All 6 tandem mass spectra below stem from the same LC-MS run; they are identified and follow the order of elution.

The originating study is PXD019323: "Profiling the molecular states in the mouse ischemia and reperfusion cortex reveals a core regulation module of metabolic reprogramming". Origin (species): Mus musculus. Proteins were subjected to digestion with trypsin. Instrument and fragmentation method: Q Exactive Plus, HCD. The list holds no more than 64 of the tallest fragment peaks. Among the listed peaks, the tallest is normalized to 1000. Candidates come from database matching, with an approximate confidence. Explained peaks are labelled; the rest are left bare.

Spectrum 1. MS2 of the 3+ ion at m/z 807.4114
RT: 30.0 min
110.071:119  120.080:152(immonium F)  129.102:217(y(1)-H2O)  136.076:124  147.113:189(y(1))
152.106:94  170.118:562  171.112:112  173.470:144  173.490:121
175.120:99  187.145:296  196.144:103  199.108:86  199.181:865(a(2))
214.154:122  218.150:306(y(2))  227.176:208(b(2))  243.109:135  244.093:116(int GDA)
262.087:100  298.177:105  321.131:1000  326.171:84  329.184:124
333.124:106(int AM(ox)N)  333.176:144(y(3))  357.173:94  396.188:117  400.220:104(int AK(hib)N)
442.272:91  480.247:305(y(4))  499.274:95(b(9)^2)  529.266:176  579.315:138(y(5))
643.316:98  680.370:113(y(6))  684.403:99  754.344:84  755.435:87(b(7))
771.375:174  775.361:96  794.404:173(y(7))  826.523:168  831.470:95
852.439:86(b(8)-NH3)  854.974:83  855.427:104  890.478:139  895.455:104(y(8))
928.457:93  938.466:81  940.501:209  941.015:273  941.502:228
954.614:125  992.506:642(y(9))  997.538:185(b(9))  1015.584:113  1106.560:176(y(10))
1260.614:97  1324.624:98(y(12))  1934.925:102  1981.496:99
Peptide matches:
#1 LIGDAAK(hib)NQVAM(ox)NPTNTVFDAK (prob. 90%)
Modified residues: hydroxyisobutyrylation on K7 and oxidation on M12
Taxon: Mus musculus
Observed mass: 2419.212 Da
Stretches of unproven order: G3-K7, N8-Q9, A11-M12

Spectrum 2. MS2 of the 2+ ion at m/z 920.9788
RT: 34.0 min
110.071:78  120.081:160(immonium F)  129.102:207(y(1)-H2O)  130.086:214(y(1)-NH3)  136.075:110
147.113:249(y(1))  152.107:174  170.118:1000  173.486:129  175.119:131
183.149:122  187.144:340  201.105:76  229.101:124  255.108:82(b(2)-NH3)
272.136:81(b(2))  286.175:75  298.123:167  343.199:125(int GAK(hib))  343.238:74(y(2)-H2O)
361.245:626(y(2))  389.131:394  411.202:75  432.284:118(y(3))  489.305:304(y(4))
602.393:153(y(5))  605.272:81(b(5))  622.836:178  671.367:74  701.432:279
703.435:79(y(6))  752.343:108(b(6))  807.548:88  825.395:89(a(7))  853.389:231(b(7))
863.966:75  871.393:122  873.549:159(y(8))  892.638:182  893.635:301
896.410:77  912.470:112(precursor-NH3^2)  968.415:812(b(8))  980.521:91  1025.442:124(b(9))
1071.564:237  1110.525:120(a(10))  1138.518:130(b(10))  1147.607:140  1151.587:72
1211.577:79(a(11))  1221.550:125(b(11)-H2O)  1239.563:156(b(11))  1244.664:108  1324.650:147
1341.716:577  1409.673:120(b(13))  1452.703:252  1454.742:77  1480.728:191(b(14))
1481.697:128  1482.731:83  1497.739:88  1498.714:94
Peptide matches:
#1 DREGFFTN(deam)GLTLGAK(hib)K (prob. 90%)
Modified residues: deamidation on N8 and hydroxyisobutyrylation on K15
Taxon: Mus musculus
Observed mass: 1839.943 Da
Stretches of unproven order: D1-R2, E3-F5

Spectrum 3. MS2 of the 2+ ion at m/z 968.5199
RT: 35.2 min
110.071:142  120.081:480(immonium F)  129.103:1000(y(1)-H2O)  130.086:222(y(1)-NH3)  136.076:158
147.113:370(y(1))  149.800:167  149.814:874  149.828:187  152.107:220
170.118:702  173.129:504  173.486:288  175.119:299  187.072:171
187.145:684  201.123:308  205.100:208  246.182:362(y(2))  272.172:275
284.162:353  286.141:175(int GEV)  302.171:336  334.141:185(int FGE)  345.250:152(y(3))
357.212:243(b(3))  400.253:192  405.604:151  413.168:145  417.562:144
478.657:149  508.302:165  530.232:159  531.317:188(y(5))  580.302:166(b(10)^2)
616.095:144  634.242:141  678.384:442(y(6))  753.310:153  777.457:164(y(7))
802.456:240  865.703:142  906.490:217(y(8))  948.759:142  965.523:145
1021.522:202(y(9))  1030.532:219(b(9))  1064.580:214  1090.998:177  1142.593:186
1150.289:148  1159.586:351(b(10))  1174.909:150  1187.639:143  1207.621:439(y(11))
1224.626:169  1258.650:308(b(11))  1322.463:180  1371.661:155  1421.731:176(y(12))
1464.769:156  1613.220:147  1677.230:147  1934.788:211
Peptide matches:
#1 KIDASK(hib)SVDEVFGEVVK (prob. 90%)
Modified residues: hydroxyisobutyrylation on K6
Taxon: Mus musculus
Observed mass: 1935.025 Da
Stretches of unproven order: K1-D3, A4-S5, S7-V8, G13-E14

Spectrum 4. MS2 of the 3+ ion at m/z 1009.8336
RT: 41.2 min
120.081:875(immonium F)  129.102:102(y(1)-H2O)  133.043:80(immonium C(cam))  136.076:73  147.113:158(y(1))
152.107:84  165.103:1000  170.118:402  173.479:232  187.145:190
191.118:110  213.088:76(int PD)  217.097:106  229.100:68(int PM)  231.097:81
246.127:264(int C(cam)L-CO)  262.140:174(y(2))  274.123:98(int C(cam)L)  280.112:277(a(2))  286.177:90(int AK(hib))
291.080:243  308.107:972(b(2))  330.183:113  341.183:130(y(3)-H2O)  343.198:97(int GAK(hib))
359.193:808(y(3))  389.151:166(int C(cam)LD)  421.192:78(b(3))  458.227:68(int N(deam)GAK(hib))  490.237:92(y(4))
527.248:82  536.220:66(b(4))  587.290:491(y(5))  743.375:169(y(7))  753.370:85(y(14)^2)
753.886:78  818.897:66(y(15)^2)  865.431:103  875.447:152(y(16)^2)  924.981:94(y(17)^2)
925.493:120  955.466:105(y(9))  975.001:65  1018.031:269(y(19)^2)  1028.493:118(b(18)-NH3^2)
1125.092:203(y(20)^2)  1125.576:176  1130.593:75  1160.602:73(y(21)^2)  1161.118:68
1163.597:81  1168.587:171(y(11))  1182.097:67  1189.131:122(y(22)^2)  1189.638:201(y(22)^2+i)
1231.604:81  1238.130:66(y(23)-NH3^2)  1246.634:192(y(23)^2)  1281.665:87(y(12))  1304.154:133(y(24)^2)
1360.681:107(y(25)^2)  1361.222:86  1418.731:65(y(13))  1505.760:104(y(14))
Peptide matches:
#1 FC(cam)LDN(deam)GAK(hib)SVVLMSHLGRPDGVPMPDK (prob. 90%)
Modified residues: carbamidomethylation on C2, deamidation on N5 and hydroxyisobutyrylation on K8
Taxon: Mus musculus
Observed mass: 3026.479 Da
Stretches of unproven order: F1-C2, S9-V10, G17-R18, P19-D20, G21-V22

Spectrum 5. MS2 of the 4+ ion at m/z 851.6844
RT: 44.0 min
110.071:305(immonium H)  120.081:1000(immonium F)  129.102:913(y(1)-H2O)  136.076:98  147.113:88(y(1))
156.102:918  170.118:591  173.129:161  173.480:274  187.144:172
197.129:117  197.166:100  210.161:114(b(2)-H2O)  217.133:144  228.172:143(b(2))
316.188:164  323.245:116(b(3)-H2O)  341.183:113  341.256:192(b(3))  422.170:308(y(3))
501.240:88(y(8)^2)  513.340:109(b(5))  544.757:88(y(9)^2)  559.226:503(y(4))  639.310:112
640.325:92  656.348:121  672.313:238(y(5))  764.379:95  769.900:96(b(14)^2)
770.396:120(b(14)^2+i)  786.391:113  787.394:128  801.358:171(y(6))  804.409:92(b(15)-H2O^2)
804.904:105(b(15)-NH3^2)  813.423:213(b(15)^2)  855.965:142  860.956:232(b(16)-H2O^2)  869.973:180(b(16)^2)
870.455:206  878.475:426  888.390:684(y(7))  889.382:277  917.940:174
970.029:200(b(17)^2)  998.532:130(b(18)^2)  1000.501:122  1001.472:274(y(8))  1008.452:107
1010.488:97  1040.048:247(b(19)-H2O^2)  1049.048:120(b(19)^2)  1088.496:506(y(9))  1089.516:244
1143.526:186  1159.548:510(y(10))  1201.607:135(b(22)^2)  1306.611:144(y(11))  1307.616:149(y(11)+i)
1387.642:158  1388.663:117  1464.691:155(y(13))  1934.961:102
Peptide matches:
#1 KVITAFNDGLNHLDSLK(lac)GTFASLSELHC(cam)DK at M+1 (prob. 90%)
Modified residues: lactylation on K17 and carbamidomethylation on C28
Observed mass: 3402.708 Da (M+1 peak)
Stretches of unproven order: K1-V2, T4-A5, F6-D14, C28-D29

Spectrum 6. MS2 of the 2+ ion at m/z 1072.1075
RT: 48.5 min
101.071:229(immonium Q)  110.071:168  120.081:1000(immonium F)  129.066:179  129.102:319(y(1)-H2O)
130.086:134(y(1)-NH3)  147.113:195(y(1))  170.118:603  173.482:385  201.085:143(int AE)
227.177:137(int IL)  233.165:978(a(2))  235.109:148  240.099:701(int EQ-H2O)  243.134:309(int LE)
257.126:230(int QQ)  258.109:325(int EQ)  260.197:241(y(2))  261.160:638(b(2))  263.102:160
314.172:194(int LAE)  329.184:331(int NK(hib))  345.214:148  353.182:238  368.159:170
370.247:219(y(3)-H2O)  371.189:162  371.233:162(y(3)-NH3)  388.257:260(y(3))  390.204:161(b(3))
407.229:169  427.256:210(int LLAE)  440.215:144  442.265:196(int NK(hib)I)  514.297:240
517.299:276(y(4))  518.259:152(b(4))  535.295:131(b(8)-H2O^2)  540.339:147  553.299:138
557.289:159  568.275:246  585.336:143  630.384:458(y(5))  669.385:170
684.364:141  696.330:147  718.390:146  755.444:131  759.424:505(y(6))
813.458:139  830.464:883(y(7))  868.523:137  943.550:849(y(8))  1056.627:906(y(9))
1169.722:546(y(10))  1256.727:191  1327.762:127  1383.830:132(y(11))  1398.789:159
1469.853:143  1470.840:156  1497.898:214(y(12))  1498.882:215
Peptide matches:
#1 FLEQQNK(hib)ILLAELEQLK (prob. 90%)
Modified residues: hydroxyisobutyrylation on K7
Taxon: Mus musculus
Observed mass: 2142.200 Da
Stretches of unproven order: F1-L2